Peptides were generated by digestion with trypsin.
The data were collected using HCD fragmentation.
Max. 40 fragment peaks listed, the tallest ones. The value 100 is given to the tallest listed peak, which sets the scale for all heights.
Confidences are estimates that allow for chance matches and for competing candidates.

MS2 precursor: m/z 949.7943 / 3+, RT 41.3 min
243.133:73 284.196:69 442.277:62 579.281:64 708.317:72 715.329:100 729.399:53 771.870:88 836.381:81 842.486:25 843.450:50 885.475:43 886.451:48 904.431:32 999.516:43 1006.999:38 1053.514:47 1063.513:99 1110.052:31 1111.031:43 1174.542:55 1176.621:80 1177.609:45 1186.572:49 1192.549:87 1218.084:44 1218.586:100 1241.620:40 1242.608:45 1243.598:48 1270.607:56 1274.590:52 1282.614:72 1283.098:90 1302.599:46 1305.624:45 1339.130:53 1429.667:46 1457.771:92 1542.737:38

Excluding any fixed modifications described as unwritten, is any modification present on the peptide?
Yes, the peptide carries oxidation on M22.

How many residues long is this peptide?
The peptide has 25 residues.

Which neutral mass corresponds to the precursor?
2846.361 Da, where the mass equals 3 times (m/z − 1.00728).

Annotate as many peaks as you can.
- y5, 579.281
- y6 +E, 708.317
- y7 +Q, 836.381
- y9 +NL, 1063.513
- y10 +E, 1192.549
- y11 +L, 1305.624
- y19++, 1110.052
- y20++ +E, 1174.542
- y21++ +S, 1218.084
- y22++ +E, 1282.614
- y23++ +I, 1339.130
- b3 +AVI, 284.196
- b11, 1186.572
- b13 +DQ, 1429.667
- b13++, 715.329
- b14 +L, 1542.737
- b14++, 771.870
- internal IE, 243.133
- y21++ isotope, 1218.586

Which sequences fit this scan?
#1 AVIESENSAERDQLLENLQEGM[+15.9949]EVK (very strong, 99%)